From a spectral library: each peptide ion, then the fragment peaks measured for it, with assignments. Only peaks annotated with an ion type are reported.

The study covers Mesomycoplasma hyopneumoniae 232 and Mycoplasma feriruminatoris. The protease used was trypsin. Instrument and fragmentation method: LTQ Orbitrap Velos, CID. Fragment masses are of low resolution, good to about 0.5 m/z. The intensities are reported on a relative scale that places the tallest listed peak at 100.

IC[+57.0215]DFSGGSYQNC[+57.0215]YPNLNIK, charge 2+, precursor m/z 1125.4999
<peaks>
374.27:6 y3
389.29:6 b3
487.42:7 y4
681.49:10 y6-NH3
698.46:100 y6
699.57:28 y6 M+1
806.47:5 b8-H2O
861.57:50 y7
862.56:10 y7 M+1
969.45:10 b9-H2O
987.51:9 b9
1021.69:31 y8
1022.56:11 y8 M+1
1097.57:5 b10-H2O
1135.64:16 y9
1136.74:9 y9 M+1
1212.63:5 b11-NH3
1229.69:8 b11
1230.59:6 b11 M+1
1246.74:17 y10-NH3
1247.61:10 y10-NH3 M+1
1263.69:28 y10
1264.71:14 y10 M+1
1389.77:9 b12
1390.71:7 b12 M+1
1426.77:28 y11
1427.81:19 y11 M+1
1513.84:12 y12
1514.88:10 y12 M+1
1534.73:13 b13-H2O
1535.68:22 b13-NH3
1536.77:17 b13-NH3 M+1
1552.71:33 b13
1553.67:25 b13 M+1
1570.97:10 y13
1571.97:10 y13 M+1
1627.94:23 y14
1628.94:25 y14 M+1
1714.95:24 y15
1715.94:14 y15 M+1
1876.90:9 b16
1878.03:10 b16 M+1
1977.05:8 y17
</peaks>
How sure: 99%

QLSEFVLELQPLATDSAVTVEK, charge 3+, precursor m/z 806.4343
<peaks>
473.98:11 b8++
476.26:18 y4
575.38:7 y5
606.99:22 y12-H2O++
616.00:100 y12++
643.18:9 b11++
670.95:12 y13-H2O++
680.19:9 y13++
686.42:12 b6-H2O
704.47:15 b6
705.34:6 b6 M+1
733.39:15 y7
817.44:15 b7
848.54:27 y8 or y16-H2O++
857.81:16 y16++
907.50:8 y17++
928.53:12 b8-H2O
946.56:42 b8
947.55:12 b8 M+1
949.49:47 y9
950.53:13 y9 M+1
971.84:60 b18++
1002.54:7 y10-H2O
1020.52:32 y10
1021.54:5 y10 M+1
1022.33:9 b19++
1059.63:18 b9
1060.61:7 b9 M+1
1071.61:5 b20++
1088.79:5 y20++
1133.71:7 y11
1136.13:10 b21++ or y21-H2O++
1187.62:60 b10
1188.70:41 b10 M+1
1230.66:67 y12
1231.71:30 y12 M+1
</peaks>
How sure: 99%

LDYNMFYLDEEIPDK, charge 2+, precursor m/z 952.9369
<peaks>
359.20:80 y3
360.30:13 y3 M+1
472.32:13 y4
637.41:14 b5
730.53:18 y6
767.44:23 b6-NH3
784.51:14 b6
838.87:9 y13++
845.47:51 y7
846.51:21 y7 M+1
896.50:9 y14++
958.55:7 y8
1042.59:8 b8-H2O
1043.53:13 b8-NH3
1044.56:11 b8-NH3 M+1
1060.48:10 b8
1121.66:100 y9
1122.67:48 y9 M+1
1175.69:8 b9
1268.69:61 y10
1269.75:43 y10 M+1
1399.71:21 y11
1400.74:11 y11 M+1
1415.63:8 b11-H2O
1433.71:10 b11
1434.61:11 b11 M+1
1529.81:12 b12-NH3
1530.86:9 b12-NH3 M+1
1546.78:57 b12
1547.76:39 b12 M+1
</peaks>
How sure: 99%

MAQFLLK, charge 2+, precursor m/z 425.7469
<peaks>
130.03:7 y1-NH3
147.08:7 y1
175.04:22 a2
203.08:21 b2
260.20:7 y2
331.16:8 b3
373.29:6 y3
374.37:1 y3 M+1
520.40:28 y4
521.37:8 y4 M+1
591.34:7 b5
592.38:2 b5 M+1
631.42:8 y5-NH3
632.43:3 y5-NH3 M+1
648.48:100 y5
649.49:25 y5 M+1
687.40:2 b6-NH3
702.44:6 y6-NH3
703.59:1 y6-NH3 M+1
704.45:8 b6
705.43:4 b6 M+1
719.49:86 y6
720.50:26 y6 M+1
</peaks>
How sure: 99%

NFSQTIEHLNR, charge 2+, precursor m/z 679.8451
<peaks>
234.11:21 a2
245.08:9 b2-NH3
262.10:18 b2
272.15:6 y2-NH3
289.16:16 y2
331.14:10 b3-H2O
349.18:6 b3
402.32:24 y3
497.03:23 y8-H2O++
505.90:9 y8++
539.39:100 y4
549.47:84 y9++
560.32:10 b5-H2O
578.33:9 b5
623.10:37 y10++
781.51:61 y6
782.51:20 y6 M+1
802.50:6 b7-H2O
803.50:7 b7-NH3
864.53:6 y7-H2O
865.57:6 y7-NH3
882.58:82 y7
883.55:29 y7 M+1
957.54:14 b8
958.51:6 b8 M+1
992.66:6 y8-H2O
993.62:11 y8-NH3
994.69:6 y8-NH3 M+1
1010.62:34 y8
1011.64:14 y8 M+1
1070.62:11 b9
1071.61:9 b9 M+1
1079.70:7 y9-H2O
1080.68:12 y9-NH3
1097.65:50 y9
1098.66:24 y9 M+1
1184.67:8 b10
</peaks>
How sure: 99%

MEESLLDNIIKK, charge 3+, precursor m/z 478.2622
<peaks>
233.05:6 a2
261.04:6 b2
308.28:5 y5++
388.24:4 y3
422.47:3 y7++
522.51:12 y9++
578.05:29 y10-H2O++
587.01:84 y10++
615.41:4 y5
616.43:1 y5 M+1
642.52:22 y11-H2O++
651.56:100 y11++
730.51:5 y6
731.52:2 y6 M+1
</peaks>
How sure: 99%